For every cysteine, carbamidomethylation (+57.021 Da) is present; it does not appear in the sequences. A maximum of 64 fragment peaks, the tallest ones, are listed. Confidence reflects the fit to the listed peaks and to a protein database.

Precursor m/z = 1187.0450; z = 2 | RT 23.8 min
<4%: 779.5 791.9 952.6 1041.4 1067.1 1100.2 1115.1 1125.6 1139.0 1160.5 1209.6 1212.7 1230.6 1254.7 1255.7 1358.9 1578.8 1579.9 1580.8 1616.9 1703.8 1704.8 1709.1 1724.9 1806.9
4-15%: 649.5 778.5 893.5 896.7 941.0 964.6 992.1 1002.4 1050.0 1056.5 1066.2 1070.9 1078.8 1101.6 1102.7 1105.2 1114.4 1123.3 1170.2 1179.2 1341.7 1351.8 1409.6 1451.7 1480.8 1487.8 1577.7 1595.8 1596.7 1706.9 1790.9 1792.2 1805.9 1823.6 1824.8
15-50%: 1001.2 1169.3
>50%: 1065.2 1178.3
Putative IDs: {"EDKPLSSEEQEHADEVQFGAK": "99%"}
Mods: none; Elemental formula: C100H153N27O40; Protein's organism: Eubacterium limosum; Residues whose order the peaks leave open: E1-D2, E9-E11, V16-K21
Assigned peaks:
mz,ion
649.5,y6
778.5,y7
779.5,y7 isotope
893.5,y8
952.6,y17(2+)
964.6,y9
1001.2,y18(2+)
1065.2,y19(2+)
1101.6,y10
1102.7,y10 isotope
1125.6,b10-18
1178.3,precursor-18(2+)
1212.7,y11-18
1254.7,b11-18
1341.7,y12-17
1409.6,b12
1480.8,b13
1487.8,y13
1577.7,b14-18
1595.8,b14
1596.7,b14 isotope
1616.9,y14
1703.8,y15
1704.8,y15 isotope
1706.9,b15-18
1724.9,b15
1790.9,y16
1805.9,b16-18

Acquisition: In terms of species, the sample is from Eubacterium limosum. Recorded for this sample: strain: ATCC 8486; genome: CP019962.1; material: cells; treatment: gamma-butyrobetaine as growth substrate; dose: 50 mM; medium: defined anaerobic low salt medium. Proteins were digested with trypsin. Data acquired on Orbitrap Fusion. Fragments were measured at unit resolution, so match them within 0.5 m/z.